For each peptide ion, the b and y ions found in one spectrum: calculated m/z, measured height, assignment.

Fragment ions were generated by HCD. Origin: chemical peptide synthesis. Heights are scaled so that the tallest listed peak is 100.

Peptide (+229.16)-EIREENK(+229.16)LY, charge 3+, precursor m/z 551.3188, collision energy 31
182.081, 45 <y1>;
295.165, 33 <y2>;
314.703, 12 <b3++>;
379.224, 60 <b4++>;
443.745, 78 <b5++>;
500.767, 38 <b6++>;
652.423, 38 <y3>;
679.396, 100 <b7++>;
735.938, 33 <b8++>;
766.466, 75 <y4>;
886.483, 20 <b5>;
895.509, 45 <y5>;
1000.526, 15 <b6>;
1024.551, 15 <y6>

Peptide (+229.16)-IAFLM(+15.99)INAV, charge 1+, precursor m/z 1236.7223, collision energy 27
303.166, 1 <y3>;
343.254, 30 <b1>;
414.291, 39 <b2>;
416.250, 2 <y4>;
561.360, 62 <b3>;
563.286, 3 <y5>;
674.444, 100 <b4>;
676.370, 2 <y6>;
821.479, 87 <b5>;
823.438, 2 <y7>;
894.475, 7 <y8>;
934.563, 78 <b6>;
1048.606, 53 <b7>;
1119.643, 67 <b8>

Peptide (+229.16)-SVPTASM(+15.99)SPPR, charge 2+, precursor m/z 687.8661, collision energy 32
175.119, 7 <y1>;
272.172, 2 <y2>;
317.202, 46 <b1>;
369.224, 24 <y3>;
416.271, 100 <b2>;
456.257, 6 <y4>;
480.234, 4 <y9++>;
614.371, 4 <b4>;
685.408, 10 <b5>;
690.324, 3 <y6>;
761.361, 4 <y7>;
772.440, 7 <b6>;
862.409, 3 <y8>;
919.476, 7 <b7>;
959.461, 75 <y9>;
1006.508, 18 <b8>;
1058.530, 10 <y10>;
1200.613, 2 <b10>

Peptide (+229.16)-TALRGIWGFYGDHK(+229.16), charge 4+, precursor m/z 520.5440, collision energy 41
257.171, 56 <y2++>;
314.684, 9 <y3++>;
331.218, 3 <b1>;
336.224, 7 <b4++>;
343.195, 12 <y4++>;
364.734, 3 <b5++>;
376.276, 100 <y1>;
402.255, 9 <b2>;
421.276, 5 <b6++>;
424.727, 10 <y5++>;
498.261, 2 <y6++>;
513.335, 36 <y2>;
515.339, 8 <b3>;
526.772, 6 <y7++>;
542.827, 57 <b8++>;
559.974, 1 <y12+++>;
568.633, 2 <b13+++>;
616.361, 33 <b9++>;
619.811, 3 <y8++>;
628.362, 6 <y3>;
685.383, 16 <y4>;
697.893, 4 <b10++>;
726.404, 8 <b11++>;
783.917, 36 <b12++>;
848.446, 4 <y5>;
1084.646, 4 <b8>

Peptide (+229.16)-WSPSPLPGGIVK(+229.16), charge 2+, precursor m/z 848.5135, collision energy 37
376.276, 48 <y1>;
400.266, 8 <y6++>;
416.250, 51 <b1>;
475.344, 23 <y2>;
503.282, 56 <b2>;
588.428, 5 <y3>;
600.334, 2 <b3>;
645.450, 9 <y4>;
687.366, 23 <b4>;
702.471, 7 <y5>;
784.419, 1 <b5>;
799.524, 100 <y6>;
897.503, 23 <b6>;
912.608, 5 <y7>;
1009.661, 21 <y8>;
1051.577, 2 <b8>;
1096.693, 6 <y9>;
1108.599, 5 <b9>;
1193.745, 21 <y10>;
1221.683, 4 <b10>;
1280.778, 9 <y11>;
1320.751, 3 <b11>

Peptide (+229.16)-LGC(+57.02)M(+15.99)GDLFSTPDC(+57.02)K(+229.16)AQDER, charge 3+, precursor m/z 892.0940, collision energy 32
175.119, 16 <y1>;
304.162, 100 <y2>;
343.254, 12 <b1>;
560.306, 8 <b3>;
568.290, 56 <y7++>;
674.330, 20 <y9++>;
724.854, 4 <y10++>;
768.370, 8 <y11++>;
879.390, 20 <b6>;
898.446, 28 <y13++>;
992.474, 8 <b7>;
1135.573, 4 <y7>;
1186.060, 16 <b17++>;
1226.575, 4 <b9>;
1250.600, 4 <y8>;
1347.652, 8 <y9>

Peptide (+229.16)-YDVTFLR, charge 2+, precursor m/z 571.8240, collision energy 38
175.119, 100 <y1>;
288.203, 6 <y2>;
393.234, 13 <b1>;
435.271, 6 <y3>;
508.260, 70 <b2>;
536.319, 7 <y4>;
607.329, 27 <b3>;
635.388, 53 <y5>;
708.377, 49 <b4>;
750.414, 13 <y6>;
855.445, 28 <b5>;
968.529, 9 <b6>

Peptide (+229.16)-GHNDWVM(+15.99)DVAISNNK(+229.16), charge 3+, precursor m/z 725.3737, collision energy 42
212.629, 2 <b2++>;
269.650, 11 <b3++>;
287.192, 8 <b1>;
327.164, 100 <b4++>;
376.276, 49 <y1>;
420.204, 45 <b5++>;
424.251, 18 <b2>;
469.738, 18 <b6++>;
490.319, 19 <y2>;
538.294, 11 <b3>;
543.255, 6 <b7++>;
600.769, 19 <b8++>;
604.362, 18 <y3>;
653.320, 89 <b4>;
691.394, 38 <y4>;
804.478, 10 <y5>;
839.400, 18 <b5>;
875.515, 11 <y6>;
938.468, 8 <b6>;
1089.610, 2 <y8>

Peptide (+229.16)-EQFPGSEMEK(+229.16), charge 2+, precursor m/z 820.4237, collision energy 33
359.213, 38 <b1>;
376.276, 36 <y1>;
487.271, 61 <b2>;
503.757, 12 <y7++>;
505.318, 10 <y2>;
634.340, 71 <b3>;
636.359, 19 <y3>;
731.393, 4 <b4>;
765.401, 8 <y4>;
909.455, 12 <y6>;
1004.489, 10 <b7>;
1006.508, 100 <y7>;
1135.529, 4 <b8>;
1153.576, 20 <y8>;
1264.572, 15 <b9>;
1281.635, 10 <y9>